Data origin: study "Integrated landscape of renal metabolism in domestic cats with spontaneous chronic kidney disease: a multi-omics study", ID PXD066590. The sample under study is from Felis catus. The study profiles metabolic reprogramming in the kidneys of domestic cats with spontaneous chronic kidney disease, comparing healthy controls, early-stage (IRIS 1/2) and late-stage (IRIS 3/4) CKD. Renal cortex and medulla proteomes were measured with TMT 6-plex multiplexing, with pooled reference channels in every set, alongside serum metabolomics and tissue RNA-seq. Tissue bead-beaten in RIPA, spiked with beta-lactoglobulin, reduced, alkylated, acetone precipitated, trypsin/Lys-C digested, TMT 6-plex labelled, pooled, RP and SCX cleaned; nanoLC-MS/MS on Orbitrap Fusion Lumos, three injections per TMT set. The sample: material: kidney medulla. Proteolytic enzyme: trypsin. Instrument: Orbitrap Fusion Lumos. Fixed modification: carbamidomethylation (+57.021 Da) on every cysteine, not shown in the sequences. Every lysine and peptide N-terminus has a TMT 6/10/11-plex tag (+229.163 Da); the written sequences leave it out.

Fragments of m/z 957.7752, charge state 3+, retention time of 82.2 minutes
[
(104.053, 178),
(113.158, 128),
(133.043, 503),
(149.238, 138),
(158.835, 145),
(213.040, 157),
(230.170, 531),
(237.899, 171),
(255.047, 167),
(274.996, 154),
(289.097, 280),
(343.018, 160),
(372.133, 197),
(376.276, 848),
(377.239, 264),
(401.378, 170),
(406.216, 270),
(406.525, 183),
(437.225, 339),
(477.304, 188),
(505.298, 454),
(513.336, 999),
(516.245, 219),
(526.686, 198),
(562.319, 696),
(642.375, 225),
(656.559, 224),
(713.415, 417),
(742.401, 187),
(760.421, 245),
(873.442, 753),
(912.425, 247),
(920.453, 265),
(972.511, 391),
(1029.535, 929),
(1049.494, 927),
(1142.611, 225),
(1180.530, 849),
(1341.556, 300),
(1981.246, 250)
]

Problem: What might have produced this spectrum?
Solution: FQGPTCEMCQTCLGVCAEHK
How sure: 0.99

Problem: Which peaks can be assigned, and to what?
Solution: 104.053 -> Imm-M; 133.043 -> Imm-C(cam); 230.170 -> whole tag; 289.097 -> internal-CQ; 376.276 -> y1; 377.239 -> b1; 437.225 -> y5 2+; 477.304 -> a2; 505.298 -> b2; 513.336 -> y2; 562.319 -> b3; 642.375 -> y3; 713.415 -> y4; 742.401 -> b5-H2O; 760.421 -> b5; 873.442 -> y5; 920.453 -> b6; 972.511 -> y6; 1029.535 -> y7; 1049.494 -> b7; 1142.611 -> y8; 1180.530 -> b8

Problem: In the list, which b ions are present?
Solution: b1, b2, b3, b5, b6, b7 and b8.